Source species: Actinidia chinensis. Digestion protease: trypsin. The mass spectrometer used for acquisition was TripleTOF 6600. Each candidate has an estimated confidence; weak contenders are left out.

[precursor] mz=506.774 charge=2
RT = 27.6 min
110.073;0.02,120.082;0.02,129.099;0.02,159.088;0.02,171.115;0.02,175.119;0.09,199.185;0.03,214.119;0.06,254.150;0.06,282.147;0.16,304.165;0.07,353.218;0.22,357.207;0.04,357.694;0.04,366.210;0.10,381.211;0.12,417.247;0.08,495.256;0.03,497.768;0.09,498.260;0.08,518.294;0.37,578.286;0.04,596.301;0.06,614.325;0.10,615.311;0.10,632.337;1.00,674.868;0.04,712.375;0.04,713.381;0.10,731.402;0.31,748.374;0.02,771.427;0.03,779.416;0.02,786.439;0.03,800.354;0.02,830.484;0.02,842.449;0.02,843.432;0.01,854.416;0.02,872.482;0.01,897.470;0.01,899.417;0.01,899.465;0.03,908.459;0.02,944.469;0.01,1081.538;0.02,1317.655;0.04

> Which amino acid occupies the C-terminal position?
Arginine, i.e. R.

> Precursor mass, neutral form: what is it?
Neutral mass: 1011.533 Da; formula: (m/z − 1.00728) × 2.

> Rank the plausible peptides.
1) [Gln->pyro-Glu]-QAVVNTLER, probability 0.99

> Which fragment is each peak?
| m/z | ion |
|---|---|
| 175.12 | y1 +R |
| 304.17 | y2 +E |
| 417.25 | y3 +L |
| 518.29 | y4 +T |
| 632.34 | y5 +N |
| 731.40 | y6 +V |
| 366.21 | y6++ |
| 830.48 | y7 +V |
| 282.15 | b3 +[Gln->pyro-Glu]-QAV |
| 381.21 | b4 +V |
| 495.26 | b5 +N |
| 596.30 | b6 +T |
| 614.33 | y5-H2O |
| 615.31 | y5-NH3 |
| 713.38 | y6-H2O |
| 357.21 | y6-H2O++ |
| 357.69 | y6-NH3++ |
| 578.29 | b6-H2O |
| 254.15 | a3 |
| 353.22 | a4 |
| 497.77 | precursor-H2O++ |
| 498.26 | precursor-NH3++ |
| 171.12 | internal-AV |
| 214.12 | internal-VN |

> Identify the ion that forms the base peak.
The peak at m/z 632.337 is y5: the last 5 residues (NTLER), charge 1+.